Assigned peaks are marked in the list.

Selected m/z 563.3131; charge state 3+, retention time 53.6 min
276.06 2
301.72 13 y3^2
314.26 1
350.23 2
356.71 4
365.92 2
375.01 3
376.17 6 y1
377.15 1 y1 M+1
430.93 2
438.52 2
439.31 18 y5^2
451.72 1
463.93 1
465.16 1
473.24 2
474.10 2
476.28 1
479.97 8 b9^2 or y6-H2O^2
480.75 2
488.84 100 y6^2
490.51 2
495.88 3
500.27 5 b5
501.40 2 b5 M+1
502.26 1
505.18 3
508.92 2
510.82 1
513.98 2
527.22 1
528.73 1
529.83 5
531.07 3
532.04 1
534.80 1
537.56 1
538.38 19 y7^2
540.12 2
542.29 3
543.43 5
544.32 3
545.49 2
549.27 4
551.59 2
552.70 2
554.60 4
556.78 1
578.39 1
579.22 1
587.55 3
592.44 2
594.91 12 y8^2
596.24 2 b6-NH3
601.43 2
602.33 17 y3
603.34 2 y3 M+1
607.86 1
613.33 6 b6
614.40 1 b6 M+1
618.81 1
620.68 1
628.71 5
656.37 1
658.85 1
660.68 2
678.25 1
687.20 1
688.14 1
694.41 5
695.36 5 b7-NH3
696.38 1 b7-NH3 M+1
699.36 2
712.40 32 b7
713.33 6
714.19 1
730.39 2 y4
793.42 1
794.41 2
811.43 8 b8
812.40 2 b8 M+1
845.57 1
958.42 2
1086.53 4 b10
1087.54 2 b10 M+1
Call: VSQGQLVVM(+15.99)QPEK(+229.16)
Est. probability: 99%
Formula: C70[13C]4H127N18[15N]O23S
Precursor error: -0.2 ppm
Intensity explained: 68%
Bond coverage: 7 of 12
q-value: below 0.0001
Order not fixed by the main ion series: V1-Q5, P11-E12

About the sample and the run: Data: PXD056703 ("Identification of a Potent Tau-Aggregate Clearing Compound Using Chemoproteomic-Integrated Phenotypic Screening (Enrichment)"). Source organism: Homo sapiens. Conditions of this sample: strain: SH-SY5Y; material: cell lysate; extract: streptavidin enrichment of probe-labelled proteins. Digestion was done with trypsin. Instrument: Orbitrap Fusion Lumos, CID. Fragments were measured at unit resolution, so match them within 0.5 m/z.